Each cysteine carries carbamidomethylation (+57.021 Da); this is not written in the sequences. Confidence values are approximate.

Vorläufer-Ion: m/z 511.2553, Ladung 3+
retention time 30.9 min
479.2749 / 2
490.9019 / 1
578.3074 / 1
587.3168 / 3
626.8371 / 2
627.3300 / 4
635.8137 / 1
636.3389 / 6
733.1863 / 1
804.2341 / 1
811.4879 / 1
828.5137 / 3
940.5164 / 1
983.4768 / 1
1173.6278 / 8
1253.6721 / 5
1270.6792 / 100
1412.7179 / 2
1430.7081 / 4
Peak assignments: 828.5137 y7 | 479.2749 y8++ | 1173.6278 y10 | 587.3168 y10++ | 1270.6792 y11 | 1430.7081 y12 | 811.4879 y7-NH3 | 940.5164 y8-NH3 | 578.3074 y10-H2O++ | 626.8371 y11-H2O++ | 627.3300 y11-NH3++
Putative peptide: TCPSEELRQ(deam)AALR - very likely
Elemental formula: C62H106N20O23S
Monoisotopic mass: 1530.7460 Da
Intensity explained: 88%
Cleavages seen: 5 of 12
Stretches of unproven order: S4-E5, L7-R13

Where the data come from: The sample was taken from Chryseobacterium nematophagum. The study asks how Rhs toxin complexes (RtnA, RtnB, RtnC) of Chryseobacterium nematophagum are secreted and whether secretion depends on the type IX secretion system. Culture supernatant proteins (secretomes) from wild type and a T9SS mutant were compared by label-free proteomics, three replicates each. The sample: material: culture supernatant (secreted proteins); genotype: wild type; time: overnight culture; extract: TCA precipitation. The proteins had been digested by trypsin. The instrument was timsTOF HT.